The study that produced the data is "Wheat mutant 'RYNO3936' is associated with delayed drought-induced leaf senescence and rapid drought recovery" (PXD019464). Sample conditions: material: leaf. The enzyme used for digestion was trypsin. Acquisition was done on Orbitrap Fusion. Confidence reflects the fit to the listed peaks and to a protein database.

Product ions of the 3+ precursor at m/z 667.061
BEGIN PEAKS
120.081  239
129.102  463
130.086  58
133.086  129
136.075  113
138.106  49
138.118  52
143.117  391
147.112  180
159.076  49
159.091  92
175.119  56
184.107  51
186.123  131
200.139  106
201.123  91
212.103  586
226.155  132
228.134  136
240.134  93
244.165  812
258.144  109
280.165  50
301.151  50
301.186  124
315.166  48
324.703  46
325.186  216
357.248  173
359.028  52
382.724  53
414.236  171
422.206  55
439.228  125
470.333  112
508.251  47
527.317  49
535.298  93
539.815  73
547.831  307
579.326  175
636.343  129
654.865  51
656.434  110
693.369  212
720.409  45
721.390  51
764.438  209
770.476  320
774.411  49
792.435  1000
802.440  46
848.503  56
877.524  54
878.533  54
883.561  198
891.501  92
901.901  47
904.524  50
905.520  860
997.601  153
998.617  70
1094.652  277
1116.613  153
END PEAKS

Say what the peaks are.
147.11 y1+, 244.17 y2+, 357.25 y3+, 470.33 y4+, 656.43 y6+, 770.48 y7+, 883.56 y8+, 997.60 y9+, 1094.65 y10+, 547.83 y10++, 258.14 b3+, 579.33 b6+, 636.34 b7+, 693.37 b8+, 792.44 b9+, 905.52 b10+, 1116.61 b12+, 130.09 y1-NH3+, 226.16 y2-H2O+, 240.13 b3-H2O+, 129.10 a2+, 764.44 a9+, 877.52 a10+, 184.11 int PN-CO, 200.14 int NI-CO, 201.12 int VT, 212.10 int PN, 228.13 int NI, 301.15 int NSV, 315.17 int INS, 325.19 int IPN, 414.24 int INSV, 439.23 int PNIN, 878.53 a10+ isotope

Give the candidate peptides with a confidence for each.
GVTIAHGGVIPNINSVLLPK [0.99]